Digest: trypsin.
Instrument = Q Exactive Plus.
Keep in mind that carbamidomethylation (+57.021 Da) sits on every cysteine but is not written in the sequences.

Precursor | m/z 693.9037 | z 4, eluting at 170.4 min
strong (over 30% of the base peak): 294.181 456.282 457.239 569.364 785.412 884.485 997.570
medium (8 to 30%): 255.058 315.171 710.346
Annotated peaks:
294.18 y2
456.28 b4
457.24 y3
569.36 b5
785.41 y6
884.49 y7
997.57 y8
First choice: IKDVIPQGAINELTALVLVNTIYFK
Certainty: fairly confident, 90%
Next best: none
Modifications: none
Elemental formula: C130H214N30O36
Bond coverage: 7 of 24
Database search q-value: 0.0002